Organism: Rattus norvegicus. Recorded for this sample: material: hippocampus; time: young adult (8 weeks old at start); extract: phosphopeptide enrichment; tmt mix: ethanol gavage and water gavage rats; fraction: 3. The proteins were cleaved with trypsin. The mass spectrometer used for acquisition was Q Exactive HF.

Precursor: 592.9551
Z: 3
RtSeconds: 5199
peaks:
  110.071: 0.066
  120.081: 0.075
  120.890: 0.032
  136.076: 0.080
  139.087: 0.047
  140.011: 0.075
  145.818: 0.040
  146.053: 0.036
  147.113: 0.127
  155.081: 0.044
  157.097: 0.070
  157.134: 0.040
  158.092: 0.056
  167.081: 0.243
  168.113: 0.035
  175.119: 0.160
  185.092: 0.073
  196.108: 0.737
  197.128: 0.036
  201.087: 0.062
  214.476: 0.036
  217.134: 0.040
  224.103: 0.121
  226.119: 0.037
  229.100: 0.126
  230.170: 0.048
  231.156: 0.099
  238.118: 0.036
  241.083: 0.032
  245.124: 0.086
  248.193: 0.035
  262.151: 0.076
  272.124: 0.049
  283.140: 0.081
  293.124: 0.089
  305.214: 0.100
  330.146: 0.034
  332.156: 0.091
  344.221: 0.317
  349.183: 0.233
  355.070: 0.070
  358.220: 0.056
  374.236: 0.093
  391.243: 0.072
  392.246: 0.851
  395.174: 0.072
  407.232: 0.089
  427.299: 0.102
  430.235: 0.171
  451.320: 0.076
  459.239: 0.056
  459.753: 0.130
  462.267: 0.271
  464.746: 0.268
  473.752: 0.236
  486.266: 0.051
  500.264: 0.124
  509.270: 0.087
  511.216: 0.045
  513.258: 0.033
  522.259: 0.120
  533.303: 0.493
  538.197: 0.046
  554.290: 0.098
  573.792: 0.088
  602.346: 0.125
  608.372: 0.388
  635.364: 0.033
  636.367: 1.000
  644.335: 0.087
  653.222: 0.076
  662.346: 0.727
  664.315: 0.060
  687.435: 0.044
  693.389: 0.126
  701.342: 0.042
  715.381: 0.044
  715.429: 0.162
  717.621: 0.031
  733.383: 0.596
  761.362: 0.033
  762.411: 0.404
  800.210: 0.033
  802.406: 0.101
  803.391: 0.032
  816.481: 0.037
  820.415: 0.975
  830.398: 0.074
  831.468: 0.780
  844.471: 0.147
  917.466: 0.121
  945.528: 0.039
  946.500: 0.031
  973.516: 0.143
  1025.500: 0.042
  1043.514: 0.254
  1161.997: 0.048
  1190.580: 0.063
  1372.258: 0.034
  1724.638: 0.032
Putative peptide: (tmtpro)-SPFGS(ph)PSAEALSSR (99%)
Elemental formula: C67[13C]7H119N18[15N]2O28P | Theoretical neutral mass: 1775.8416 Da | Error: +1.1 ppm | Matched intensity: 55% | Bond coverage: 12 of 13 | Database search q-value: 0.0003 | Measured neutral mass: 1775.843 Da
Peak identities: 120.081 imm(F), 157.097 int(PS-CO), 158.092 y1-NH3, 167.081 int(PS-H2O), 175.119 y1, 185.092 int(PS), 201.087 int(AE), 245.124 y2-NH3, 262.151 y2, 272.124 int(AEA), 305.214 cleaved tag, 332.156 y3-NH3, 349.183 y3, 392.246 b1, 459.239 y9^2+, 462.267 y4, 522.259 y11-H3PO4^2+, 533.303 y5, 608.372 a3, 636.367 b3, 644.335 y6-H2O, 662.346 y6, 693.389 b4, 733.383 y7, 762.411 b5-H3PO4, 802.406 y8-H2O, 803.391 y8-NH3, 820.415 y8, 917.466 y9, 946.500 b7-H3PO4, 1043.514 y11-H3PO4, 1190.580 y12-H3PO4